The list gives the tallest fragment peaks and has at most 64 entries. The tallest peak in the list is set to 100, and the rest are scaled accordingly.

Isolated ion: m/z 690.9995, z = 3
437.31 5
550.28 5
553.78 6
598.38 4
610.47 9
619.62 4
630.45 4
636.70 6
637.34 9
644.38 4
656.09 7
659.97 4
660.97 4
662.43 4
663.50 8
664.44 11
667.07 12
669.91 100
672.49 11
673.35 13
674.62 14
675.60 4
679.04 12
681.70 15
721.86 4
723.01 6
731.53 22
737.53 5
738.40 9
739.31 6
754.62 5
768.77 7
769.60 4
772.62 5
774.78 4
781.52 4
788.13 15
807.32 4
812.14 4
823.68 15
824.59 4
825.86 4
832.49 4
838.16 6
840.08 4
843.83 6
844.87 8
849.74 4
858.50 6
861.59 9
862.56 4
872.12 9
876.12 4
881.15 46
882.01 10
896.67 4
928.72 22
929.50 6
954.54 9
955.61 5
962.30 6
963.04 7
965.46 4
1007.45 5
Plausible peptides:
1. M[Oxidation]YDALELLVDFFHANEK 99%
Precursor error: -0.1 ppm | Explained intensity: 24% | Order not fixed by the main ion series: M1-Y2, D10-F12, H13-K17
Peaks accounted for: 598.38 (y5) | 610.47 (y10^2) | 667.07 (y11^2) | 731.53 (y12^2) | 788.13 (y13^2) | 823.68 (y14^2) | 872.12 (y15-18^2) | 881.15 (y15^2) | 965.46 (b8) | 1007.45 (y8)

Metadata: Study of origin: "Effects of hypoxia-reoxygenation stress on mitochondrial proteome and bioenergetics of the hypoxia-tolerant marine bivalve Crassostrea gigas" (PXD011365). The biological source of the sample is Magallana gigas. The sample: material: gill mitochondria; extract: phosphoprotein-enriched mitochondrial proteins. The protease here was trypsin. Low-resolution MS/MS; allow 0.5 m/z on fragment masses.